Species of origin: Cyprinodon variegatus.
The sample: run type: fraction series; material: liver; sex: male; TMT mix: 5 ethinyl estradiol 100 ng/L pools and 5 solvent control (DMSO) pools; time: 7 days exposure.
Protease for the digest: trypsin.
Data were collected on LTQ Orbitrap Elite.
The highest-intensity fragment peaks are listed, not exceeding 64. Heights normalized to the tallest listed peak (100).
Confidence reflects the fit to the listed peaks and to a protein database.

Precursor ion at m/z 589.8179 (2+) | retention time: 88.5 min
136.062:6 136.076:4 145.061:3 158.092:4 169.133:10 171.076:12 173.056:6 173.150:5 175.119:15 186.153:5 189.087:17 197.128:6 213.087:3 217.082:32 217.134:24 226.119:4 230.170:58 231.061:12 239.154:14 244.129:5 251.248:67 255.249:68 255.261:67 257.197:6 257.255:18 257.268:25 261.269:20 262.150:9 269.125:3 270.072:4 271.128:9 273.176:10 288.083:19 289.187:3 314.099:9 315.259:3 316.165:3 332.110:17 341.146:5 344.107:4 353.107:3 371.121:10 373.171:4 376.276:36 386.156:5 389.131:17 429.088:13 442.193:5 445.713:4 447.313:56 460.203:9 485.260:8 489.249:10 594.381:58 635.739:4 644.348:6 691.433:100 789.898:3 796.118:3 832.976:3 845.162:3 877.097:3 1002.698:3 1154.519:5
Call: TDDGVPFAK(tmt)
Confidence in the match: firm, 99%
Modifications: a TMT 6/10/11-plex tag on K9
Precursor mass error: +2.6 ppm
Protein match: Fructose-bisphosphate aldolase (A0A3Q2CGC9)
Taxon: Cyprinodon variegatus
Precursor neutral mass: 1177.621 Da
Order taken from the database: T1-D2
What each peak is: 189.087 (a2) | 217.082 (b2) | 230.170 (cleaved tag) | 288.083 (int(DDG)) | 314.099 (b3-H2O) | 316.165 (int(PFA)) | 332.110 (b3) | 371.121 (b4-H2O) | 376.276 (y1) | 389.131 (b4) | 447.313 (y2) | 594.381 (y3) | 691.433 (y4)